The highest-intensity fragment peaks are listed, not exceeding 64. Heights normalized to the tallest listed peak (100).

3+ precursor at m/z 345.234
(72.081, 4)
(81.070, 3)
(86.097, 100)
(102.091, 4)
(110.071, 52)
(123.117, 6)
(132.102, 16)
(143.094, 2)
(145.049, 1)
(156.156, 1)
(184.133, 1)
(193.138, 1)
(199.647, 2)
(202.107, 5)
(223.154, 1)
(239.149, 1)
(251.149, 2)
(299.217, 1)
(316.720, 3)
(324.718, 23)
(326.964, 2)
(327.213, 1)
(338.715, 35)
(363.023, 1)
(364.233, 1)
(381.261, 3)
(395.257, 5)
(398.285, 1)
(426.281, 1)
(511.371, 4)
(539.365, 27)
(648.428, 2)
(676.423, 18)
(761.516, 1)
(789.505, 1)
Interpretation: VRAVLHLLL
Match probability: 0.99
Competing matches: n/a
Share of listed intensity explained: 83%
Organism: Homo sapiens
Stretches of unproven order: V1-A3
Annotated peaks: 72.081 is imm V, 86.097 is imm L/I, 110.071 is imm H, 132.102 is y1, 223.154 is int LH-CO, 239.149 is b2-NH3, 251.149 is int LH, 299.217 is a3, 327.213 is b3, 338.715 is b6^2, 364.233 is int LHL, 395.257 is b7^2, 398.285 is a4, 426.281 is b4, 511.371 is a5, 539.365 is b5, 648.428 is a6, 676.423 is b6, 761.516 is a7, 789.505 is b7

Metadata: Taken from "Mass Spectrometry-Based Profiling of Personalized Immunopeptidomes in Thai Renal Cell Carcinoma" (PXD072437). Organism: Homo sapiens. Tissue pulverised and lysed; HLA class I complexes immunopurified with W6/32 antibody on Protein G; peptides eluted in 10% acetic acid; offline RP-HPLC into 11 pooled fractions; nano LC-MS/MS on Q Exactive, label-free. Recorded for this sample: material: kidney tumour tissue; clinical group: renal cell carcinoma; extract: HLA class I immunopeptides (W6/32 immunoprecipitation); fraction: 8. The workflow contained no protease digestion step. These spectra were measured on Q Exactive HF.